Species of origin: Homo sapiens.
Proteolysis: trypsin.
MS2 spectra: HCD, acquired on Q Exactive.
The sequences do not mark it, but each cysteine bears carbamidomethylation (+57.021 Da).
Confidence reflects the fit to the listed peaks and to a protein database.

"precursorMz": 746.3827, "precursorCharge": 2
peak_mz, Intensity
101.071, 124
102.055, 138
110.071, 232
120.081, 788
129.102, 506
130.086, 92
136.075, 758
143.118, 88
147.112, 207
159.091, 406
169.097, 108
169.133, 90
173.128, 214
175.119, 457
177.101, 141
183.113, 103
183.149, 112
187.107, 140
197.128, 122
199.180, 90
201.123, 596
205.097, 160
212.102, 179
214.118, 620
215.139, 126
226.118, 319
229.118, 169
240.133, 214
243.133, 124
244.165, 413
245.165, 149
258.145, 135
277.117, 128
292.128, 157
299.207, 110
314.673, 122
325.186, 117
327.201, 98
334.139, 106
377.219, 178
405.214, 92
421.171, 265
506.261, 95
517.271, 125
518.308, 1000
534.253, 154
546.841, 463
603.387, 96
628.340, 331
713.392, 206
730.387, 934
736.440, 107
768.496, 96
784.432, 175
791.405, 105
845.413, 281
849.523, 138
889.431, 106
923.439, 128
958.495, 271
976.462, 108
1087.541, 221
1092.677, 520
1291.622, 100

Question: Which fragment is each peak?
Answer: imm. E = 102.06, imm. F = 120.08, a2 = 173.13, y1 = 175.12, b2-H2O = 183.11, b2 = 201.12, b3-H2O = 240.13, b3 = 258.15, internal SGF = 292.13, internal GFE = 334.14, a4 = 377.22, b4 = 405.21, internal SGFE = 421.17, a5 = 506.26, y4 = 518.31, b5 = 534.25, y6 = 730.39, y7 = 845.41, y8 = 958.50, y9 = 1087.54, y11 = 1291.62

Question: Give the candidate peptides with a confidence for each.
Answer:
- ISGFELDPDPFVR, firm

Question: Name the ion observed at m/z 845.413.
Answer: The peak at m/z 845.413 is assigned to y7, which represents the last 7 residues (DPDPFVR), charge 1+.

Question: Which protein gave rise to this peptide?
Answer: Sodium-dependent multivitamin transporter (SLC5A6, Q9Y289), residues 241 to 253.

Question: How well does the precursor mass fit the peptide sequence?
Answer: Referenced to the computed m/z of 746.3775, the error is +6.9 ppm.